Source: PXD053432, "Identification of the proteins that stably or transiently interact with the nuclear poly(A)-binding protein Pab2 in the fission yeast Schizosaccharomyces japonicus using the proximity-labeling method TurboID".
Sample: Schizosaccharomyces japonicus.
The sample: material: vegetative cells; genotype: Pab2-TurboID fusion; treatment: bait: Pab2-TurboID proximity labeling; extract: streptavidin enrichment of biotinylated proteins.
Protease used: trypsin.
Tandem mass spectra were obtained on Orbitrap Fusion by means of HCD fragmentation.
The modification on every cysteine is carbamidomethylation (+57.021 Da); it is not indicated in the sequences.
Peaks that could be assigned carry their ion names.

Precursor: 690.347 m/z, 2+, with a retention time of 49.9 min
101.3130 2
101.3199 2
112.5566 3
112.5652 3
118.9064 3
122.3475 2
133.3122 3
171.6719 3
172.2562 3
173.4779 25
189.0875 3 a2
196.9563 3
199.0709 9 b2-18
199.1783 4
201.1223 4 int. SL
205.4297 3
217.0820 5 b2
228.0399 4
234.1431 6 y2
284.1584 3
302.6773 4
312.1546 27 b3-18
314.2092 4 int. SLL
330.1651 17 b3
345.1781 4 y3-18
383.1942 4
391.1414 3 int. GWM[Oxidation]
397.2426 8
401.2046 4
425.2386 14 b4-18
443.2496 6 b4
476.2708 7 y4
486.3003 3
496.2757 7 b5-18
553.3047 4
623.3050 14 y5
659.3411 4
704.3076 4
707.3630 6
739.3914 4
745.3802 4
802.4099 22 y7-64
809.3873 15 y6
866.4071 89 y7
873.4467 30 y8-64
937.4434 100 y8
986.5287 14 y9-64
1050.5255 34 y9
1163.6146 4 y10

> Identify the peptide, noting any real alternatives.
ESLLAGWM[Oxidation]IESK (0.95)

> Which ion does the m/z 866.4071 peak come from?
m/z 866.4071 is y7: the last 7 residues (GWMIESK), charge 1+.

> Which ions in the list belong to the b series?
b2, b3 and b4.

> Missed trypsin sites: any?
None were missed.

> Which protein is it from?
Fe-S cluster assembly protein dre2 (dre2, B6JVP0), residues 107 to 118.